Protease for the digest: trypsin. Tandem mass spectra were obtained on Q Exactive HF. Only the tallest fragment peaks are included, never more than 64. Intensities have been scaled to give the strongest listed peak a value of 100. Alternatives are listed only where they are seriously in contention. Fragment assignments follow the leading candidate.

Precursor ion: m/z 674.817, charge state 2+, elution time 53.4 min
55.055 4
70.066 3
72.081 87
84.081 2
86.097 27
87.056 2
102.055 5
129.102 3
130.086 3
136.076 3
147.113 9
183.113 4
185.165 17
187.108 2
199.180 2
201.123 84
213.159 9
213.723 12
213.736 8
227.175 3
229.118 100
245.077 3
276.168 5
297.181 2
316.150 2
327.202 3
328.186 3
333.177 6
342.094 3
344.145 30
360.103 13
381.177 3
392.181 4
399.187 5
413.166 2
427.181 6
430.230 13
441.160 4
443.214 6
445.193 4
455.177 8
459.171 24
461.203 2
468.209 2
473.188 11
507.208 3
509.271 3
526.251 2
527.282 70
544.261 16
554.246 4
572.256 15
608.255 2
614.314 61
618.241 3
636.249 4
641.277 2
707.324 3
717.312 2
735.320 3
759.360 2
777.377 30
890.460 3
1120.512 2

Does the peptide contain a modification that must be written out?
No.

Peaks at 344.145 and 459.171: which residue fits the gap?
Taking the difference yields 115.026, in agreement with aspartate (D), residue mass 115.027.

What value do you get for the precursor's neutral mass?
1347.619 Da = 2 × (m/z − 1.00728).

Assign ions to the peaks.
Imm-P	70.066
Imm-V	72.081
Imm-K-NH3	84.081
Imm-L/I	86.097
Imm-E	102.055
y1-H2O	129.102
y1-NH3	130.086
Imm-Y	136.076
y1	147.113
a2	201.123
b2	229.118
internal-ED	245.077
a3	316.150
y3	333.177
internal-EDD-H2O	342.094
b3	344.145
internal-EDD	360.103
internal-PPGE	381.177
internal-DLY	392.181
y4	430.230
b4-H2O	441.160
b4	459.171
internal-EDDL	473.188
internal-DDLY	507.208
y5-H2O	509.271
y5	527.282
a5	544.261
b5-H2O	554.246
b5	572.256
y6	614.314
a6	707.324
b6-H2O	717.312
b6	735.320
y7-H2O	759.360
y7	777.377
y8	890.460
y10	1120.512

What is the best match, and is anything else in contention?
1. VEDDLYSPPGEK, probability 99%

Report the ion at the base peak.
m/z 229.118 is identified as b2, representing the first 2 residues (VE), charge 1+.

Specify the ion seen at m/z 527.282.
The signal at m/z 527.282 is annotated y5: the last 5 residues (PPGEK), charge 1+.

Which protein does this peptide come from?
Chitin deacetylase 3 (CDA3, P82476), residues 113 to 124.